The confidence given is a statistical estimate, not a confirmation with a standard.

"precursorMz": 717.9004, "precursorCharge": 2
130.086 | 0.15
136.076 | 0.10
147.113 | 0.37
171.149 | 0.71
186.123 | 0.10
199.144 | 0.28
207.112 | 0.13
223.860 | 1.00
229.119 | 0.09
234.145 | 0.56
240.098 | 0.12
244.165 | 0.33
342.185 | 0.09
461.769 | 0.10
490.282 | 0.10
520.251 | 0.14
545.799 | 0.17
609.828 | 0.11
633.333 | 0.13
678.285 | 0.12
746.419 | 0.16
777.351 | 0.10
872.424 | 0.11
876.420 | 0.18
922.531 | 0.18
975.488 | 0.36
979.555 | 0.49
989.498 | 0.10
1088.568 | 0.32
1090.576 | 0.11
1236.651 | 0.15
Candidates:
  VVEQGPHEVLLSK (prob. 0.99)
Calculated monoisotopic mass: 1433.7878 Da | Mass error: -1.1 ppm | Cleavages seen: 8 of 12 | Protein: ABC transporter B family member 25 (KK1_035193, A0A151RLN7) | Position in protein: 555-567 | Species: Cajanus cajan | Observed mass: 1433.786 Da | Order taken from the database: E3-Q4, P6-E8
Matched peaks: 171.149 a2, 234.145 y2, 979.555 y9, 147.113 y1, 975.488 b9, 1088.568 b10, 199.144 b2, 922.531 y8, 876.420 b8, 545.799 y10-NH3(2+), 130.086 y1-NH3, 1236.651 y11, 609.828 y11-H2O(2+), 490.282 y9(2+), 461.769 y8(2+), 229.119 internal-VE

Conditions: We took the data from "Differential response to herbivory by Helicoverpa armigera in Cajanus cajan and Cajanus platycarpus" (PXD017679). The sample is from Cajanus cajan. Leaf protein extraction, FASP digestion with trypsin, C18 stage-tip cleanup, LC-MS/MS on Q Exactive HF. Recorded for this sample: material: leaf. The digestion used trypsin. The instrument in this experiment was Q Exactive HF.